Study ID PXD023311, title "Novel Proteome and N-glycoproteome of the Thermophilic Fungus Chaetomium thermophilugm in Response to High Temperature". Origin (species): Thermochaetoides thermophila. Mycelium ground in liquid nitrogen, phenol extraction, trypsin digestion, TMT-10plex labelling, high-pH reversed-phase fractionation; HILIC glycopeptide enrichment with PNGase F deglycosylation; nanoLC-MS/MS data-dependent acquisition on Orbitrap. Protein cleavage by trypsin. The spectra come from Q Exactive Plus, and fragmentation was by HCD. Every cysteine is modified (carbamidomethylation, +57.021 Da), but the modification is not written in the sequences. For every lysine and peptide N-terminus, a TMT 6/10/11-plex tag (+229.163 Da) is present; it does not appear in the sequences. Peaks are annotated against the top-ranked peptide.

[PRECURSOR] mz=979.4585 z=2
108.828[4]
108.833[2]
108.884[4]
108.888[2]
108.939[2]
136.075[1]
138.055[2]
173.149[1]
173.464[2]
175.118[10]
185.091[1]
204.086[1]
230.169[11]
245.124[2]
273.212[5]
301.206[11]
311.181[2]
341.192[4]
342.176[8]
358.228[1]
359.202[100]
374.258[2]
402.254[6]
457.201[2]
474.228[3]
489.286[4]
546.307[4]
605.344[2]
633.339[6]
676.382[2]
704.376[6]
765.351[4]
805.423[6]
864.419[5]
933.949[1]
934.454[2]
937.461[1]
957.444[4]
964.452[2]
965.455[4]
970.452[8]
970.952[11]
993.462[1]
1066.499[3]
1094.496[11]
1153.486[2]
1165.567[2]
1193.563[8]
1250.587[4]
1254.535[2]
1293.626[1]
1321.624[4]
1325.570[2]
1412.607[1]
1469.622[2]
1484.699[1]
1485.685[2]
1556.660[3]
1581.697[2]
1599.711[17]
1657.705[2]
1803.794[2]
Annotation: {"Imm-Y": 136.075, "y1": 175.118, "internal PS": 185.091, "intact tag": 230.169, "y2-NH3": 245.124, "a1": 273.212, "b1": 301.206, "y3-H2O": 341.192, "y3-NH3": 342.176, "y3": 359.202, "a2": 374.258, "b2": 402.254, "y4-NH3": 457.201, "y4": 474.228, "b3": 489.286, "b4": 546.307, "a5": 605.344, "b5": 633.339, "a6": 676.382, "b6": 704.376, "y7": 765.351, "b7": 805.423, "y8": 864.419, "a8": 937.461, "b8": 965.455, "parent-H2O++": 970.452, "parent-NH3++": 970.952, "y9": 993.462, "a9": 1066.499, "b9": 1094.496, "y10": 1153.486, "a10": 1165.567, "b10": 1193.563, "b11": 1250.587, "y11": 1254.535, "a12": 1293.626, "b12": 1321.624, "y12": 1325.570, "y13": 1412.607, "y14": 1469.622, "y15": 1556.660, "b14-H2O": 1581.697, "b14": 1599.711, "y16": 1657.705}
Leading candidate: ATSGSATCEVGAYDPSR
Assignment confidence: confident, 99%
PTMs: only the fixed ones
Molecular formula: C77[13C]4H129N22[15N]O31S
Explained intensity: 89%
Protein match: Peptidase A1 domain-containing protein (CTHT_0021410, G0S3I8)
Organism: Chaetomium thermophilum
Precursor neutral mass: 1956.902 Da
Stretches of unproven order: P15-S16